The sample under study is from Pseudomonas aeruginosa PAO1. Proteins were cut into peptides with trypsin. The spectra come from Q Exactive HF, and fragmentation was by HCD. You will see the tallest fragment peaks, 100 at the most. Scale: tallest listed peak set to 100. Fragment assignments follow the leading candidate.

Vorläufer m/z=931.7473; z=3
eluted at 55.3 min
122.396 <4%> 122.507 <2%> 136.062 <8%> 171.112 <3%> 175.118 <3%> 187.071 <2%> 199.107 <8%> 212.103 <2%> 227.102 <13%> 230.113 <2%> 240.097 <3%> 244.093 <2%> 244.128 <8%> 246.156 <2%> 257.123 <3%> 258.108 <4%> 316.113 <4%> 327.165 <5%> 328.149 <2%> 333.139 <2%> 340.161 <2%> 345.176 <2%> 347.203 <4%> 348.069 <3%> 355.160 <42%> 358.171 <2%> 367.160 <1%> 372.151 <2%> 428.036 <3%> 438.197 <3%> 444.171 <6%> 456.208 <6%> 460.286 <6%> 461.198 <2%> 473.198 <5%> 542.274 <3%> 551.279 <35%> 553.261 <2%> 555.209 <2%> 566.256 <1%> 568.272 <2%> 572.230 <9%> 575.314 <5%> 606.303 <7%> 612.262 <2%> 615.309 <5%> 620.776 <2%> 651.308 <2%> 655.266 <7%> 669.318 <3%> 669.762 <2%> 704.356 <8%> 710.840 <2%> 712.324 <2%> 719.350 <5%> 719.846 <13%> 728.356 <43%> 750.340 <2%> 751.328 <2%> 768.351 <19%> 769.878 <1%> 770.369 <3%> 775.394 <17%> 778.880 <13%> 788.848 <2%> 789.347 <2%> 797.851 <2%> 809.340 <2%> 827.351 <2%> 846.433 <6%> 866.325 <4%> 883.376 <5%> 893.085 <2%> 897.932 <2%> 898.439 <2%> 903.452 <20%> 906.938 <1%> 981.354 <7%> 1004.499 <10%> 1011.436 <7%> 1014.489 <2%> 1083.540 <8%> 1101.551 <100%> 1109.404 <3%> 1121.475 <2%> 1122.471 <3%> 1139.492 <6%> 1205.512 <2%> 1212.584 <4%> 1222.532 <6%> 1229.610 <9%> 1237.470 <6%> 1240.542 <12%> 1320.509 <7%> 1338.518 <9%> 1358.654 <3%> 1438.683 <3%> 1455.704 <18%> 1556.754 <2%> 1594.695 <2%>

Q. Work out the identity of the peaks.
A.
y1 +R	175.118
y2 +A	246.156
y3 +T	347.203
y4 +L	460.286
y5 +D	575.314
y6 +E	704.356
y7 +A	775.394
y8 +A	846.433
y9 +G	903.452
y10 +T	1004.499
y11 +P	1101.551
y11^2	551.279
y12 +Q	1229.610
y12^2	615.309
y13 +E	1358.654
y14 +P	1455.704
y14^2	728.356
y15 +T	1556.754
y15^2	778.880
y17^2 +QQ	906.938
b2 +AD	187.071
b3 +E	316.113
b4 +Q	444.171
b5 +Q	572.230
b7 +T[Phospho]L	866.325
b8 +D	981.354
b9 +Q	1109.404
b10 +Q	1237.470
b11 +T	1338.518
y11-H2O	1083.540
y11-H2O^2	542.274
y12-NH3	1212.584
y12-H2O^2	606.303
y14-NH3	1438.683
y14-H2O^2	719.350
y14-NH3^2	719.846
y15-H2O^2	769.878
y15-NH3^2	770.369
y17-H2O^2	897.932
b6-H3PO4	655.266
b7-H3PO4	768.351
b8-H3PO4	883.376
b9-H3PO4	1011.436
b10-H3PO4	1139.492
b11-H3PO4	1240.542
b11-H2O	1320.509
b14-H3PO4	1594.695
internal TP-CO	171.112
internal TP	199.107
internal QT-H2O	212.103
internal PE	227.102
internal QT	230.113
internal EQ-H2O	240.097
internal DQ	244.093
internal QQ	257.123
internal EQ	258.108
internal QTP	327.165
internal TPE	328.149
internal QQT-H2O	340.161
internal PEQ	355.160
internal QQT	358.171
internal DQQ	372.151
internal QTPE	456.208
internal DQQT	473.198
internal PEQPT	553.261
y17-H2O^2 isotope	898.439

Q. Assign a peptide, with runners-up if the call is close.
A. ADEQQT[Phospho]LDQQTPEQPTGAAEDLTAR
Confidence: 99%
Not ruled out: none

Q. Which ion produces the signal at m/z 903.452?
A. The signal at m/z 903.452 is annotated y9: the last 9 residues (GAAEDLTAR), charge 1+.